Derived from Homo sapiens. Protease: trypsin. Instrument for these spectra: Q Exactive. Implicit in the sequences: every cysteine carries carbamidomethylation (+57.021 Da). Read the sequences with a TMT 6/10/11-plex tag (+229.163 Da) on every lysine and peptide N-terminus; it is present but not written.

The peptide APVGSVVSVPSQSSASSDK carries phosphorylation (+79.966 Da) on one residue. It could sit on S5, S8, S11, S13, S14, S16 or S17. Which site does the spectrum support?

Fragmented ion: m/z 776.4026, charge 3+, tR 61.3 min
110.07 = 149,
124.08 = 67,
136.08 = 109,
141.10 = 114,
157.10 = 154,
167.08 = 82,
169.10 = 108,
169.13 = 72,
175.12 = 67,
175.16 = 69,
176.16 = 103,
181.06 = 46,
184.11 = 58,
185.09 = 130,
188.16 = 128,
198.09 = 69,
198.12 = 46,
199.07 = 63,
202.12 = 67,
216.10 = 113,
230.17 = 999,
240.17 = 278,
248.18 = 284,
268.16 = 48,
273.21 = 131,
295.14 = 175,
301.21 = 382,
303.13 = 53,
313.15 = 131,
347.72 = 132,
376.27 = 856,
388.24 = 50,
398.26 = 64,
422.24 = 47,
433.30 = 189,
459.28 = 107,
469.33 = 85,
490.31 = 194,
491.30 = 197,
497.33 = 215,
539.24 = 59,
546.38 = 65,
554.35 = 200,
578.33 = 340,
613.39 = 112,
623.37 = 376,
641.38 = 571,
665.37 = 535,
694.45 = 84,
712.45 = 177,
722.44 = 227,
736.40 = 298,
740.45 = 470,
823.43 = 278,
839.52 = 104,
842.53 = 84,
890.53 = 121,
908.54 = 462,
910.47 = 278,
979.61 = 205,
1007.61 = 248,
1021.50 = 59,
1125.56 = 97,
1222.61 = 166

The modification resides on S8; written in full, APVGSVVS(+79.97)VPSQSSASSDK. Placement on S8 fits b5 at 641.38, b6 at 740.45 and b7 at 839.52; placement on S5 does not. y9 at 1125.56 and y10 at 1222.61 can be matched with the modification on S8, but not with it on S11. It is S8, and not S13, that fits y7 at 910.47, y9 at 1125.56 and y10 at 1222.61.

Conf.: near certain
Marked peaks: intact tag = 230.17 | y1 = 376.27 | b5 = 641.38 | y4 = 665.37 | b6 = 740.45 | b8-H3PO4 = 908.54 | b1 = 301.21 | b5-H2O = 623.37 | y3 = 578.33 | y5 = 736.40 | y6 = 823.43 | y7 = 910.47 | b9-H3PO4 = 1007.61 | b6-H2O = 722.44 | b3 = 497.33 | b4 = 554.35 | y2 = 491.30 | a6 = 712.45 | internal-PSQ-H2O = 295.14 | y10 = 1222.61 | internal-VG = 157.10 | internal-PSQ = 313.15 | a1 = 273.21 | internal-PS = 185.09 | internal-SQ = 216.10 | a5 = 613.39 | b7 = 839.52 | y9 = 1125.56 | a3 = 469.33 | internal-PS-H2O = 167.08 | internal-SQ-H2O = 198.09 | b2 = 398.26 | y8-NH3 = 1021.50 | internal-SQS = 303.13